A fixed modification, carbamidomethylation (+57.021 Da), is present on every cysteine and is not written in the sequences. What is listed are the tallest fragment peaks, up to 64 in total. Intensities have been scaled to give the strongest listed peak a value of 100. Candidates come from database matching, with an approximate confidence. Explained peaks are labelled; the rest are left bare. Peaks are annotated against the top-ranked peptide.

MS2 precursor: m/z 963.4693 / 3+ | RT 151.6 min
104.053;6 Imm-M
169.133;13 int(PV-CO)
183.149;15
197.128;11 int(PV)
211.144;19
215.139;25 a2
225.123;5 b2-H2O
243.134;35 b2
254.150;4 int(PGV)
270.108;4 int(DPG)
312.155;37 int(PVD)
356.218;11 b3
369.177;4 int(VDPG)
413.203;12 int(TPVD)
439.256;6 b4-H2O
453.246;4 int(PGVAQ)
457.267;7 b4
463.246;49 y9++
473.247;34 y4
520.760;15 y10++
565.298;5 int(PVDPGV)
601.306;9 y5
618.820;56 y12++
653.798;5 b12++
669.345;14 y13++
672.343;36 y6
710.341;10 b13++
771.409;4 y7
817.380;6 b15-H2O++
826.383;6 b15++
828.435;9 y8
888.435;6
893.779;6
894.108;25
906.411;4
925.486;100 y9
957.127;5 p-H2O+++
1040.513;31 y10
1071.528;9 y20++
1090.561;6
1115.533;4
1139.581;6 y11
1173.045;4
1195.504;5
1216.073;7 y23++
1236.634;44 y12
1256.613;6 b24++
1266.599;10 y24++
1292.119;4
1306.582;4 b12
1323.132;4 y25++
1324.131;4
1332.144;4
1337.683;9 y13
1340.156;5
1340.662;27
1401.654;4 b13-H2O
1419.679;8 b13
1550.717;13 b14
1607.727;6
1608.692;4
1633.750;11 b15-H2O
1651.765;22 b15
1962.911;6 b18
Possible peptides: {"ELLTSDSPPHNDIMTPVDPGVAQPNSR selected as M+1": 0.90}
Modifications: none
Intensity explained: 83%
Protein: Forkhead box protein O1 (FOXO1, Q12778)

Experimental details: Organism of origin: Homo sapiens. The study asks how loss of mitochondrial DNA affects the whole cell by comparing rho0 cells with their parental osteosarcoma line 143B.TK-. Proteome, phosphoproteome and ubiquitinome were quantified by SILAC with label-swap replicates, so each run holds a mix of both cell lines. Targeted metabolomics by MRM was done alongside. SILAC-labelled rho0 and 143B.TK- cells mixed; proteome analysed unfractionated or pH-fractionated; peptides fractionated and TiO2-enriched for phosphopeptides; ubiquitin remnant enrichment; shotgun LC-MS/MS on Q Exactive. Conditions of this sample: material: cells; strain: 143B.TK- and its rho0 derivative (mixed); method: SILAC labelling, Q Exactive; silac mix: rho0 cells versus parental 143B.TK- cells. The proteins underwent trypsin digestion. These are HCD spectra.